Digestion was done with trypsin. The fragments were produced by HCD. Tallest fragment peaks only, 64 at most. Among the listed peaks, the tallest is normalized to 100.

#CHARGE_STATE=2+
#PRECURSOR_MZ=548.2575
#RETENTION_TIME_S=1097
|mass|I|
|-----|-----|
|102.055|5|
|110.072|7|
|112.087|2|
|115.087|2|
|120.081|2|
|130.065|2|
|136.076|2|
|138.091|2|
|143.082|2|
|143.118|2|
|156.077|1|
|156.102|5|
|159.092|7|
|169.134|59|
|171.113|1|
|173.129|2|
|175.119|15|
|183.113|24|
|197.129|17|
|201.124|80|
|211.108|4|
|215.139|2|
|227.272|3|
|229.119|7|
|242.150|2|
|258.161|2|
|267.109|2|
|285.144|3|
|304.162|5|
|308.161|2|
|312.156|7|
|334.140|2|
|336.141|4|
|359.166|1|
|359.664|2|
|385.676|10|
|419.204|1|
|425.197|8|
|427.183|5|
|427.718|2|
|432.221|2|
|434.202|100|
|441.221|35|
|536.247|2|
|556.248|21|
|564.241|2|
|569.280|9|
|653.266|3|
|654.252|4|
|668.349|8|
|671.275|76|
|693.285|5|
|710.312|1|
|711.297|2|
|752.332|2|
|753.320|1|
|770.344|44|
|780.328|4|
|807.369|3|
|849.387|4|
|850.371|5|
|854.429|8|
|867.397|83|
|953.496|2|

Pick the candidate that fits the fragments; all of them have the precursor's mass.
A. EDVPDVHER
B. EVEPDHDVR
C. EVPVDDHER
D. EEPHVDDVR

C fits best.

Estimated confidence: 99%
Assignments:
102.055 → a_1
110.072 → Imm-H
112.087 → Imm-R-NH3
169.134 → int. VP-CO
175.119 → y_1
197.129 → int. VP
201.124 → a_2
211.108 → b_2-H2O
229.119 → b_2
267.109 → int. HE
304.162 → y_2
308.161 → b_3-H2O
312.156 → int. PVD
336.141 → y_5++
385.676 → y_6++
425.197 → y_7-H2O++
427.183 → int. PVDD
434.202 → y_7++
441.221 → y_3
556.248 → y_4
564.241 → int. PVDDH
653.266 → y_5-H2O
654.252 → y_5-NH3
671.275 → y_5
693.285 → int. PVDDHE
752.332 → y_6-H2O
753.320 → y_6-NH3
770.344 → y_6
849.387 → y_7-H2O
850.371 → y_7-NH3
867.397 → y_7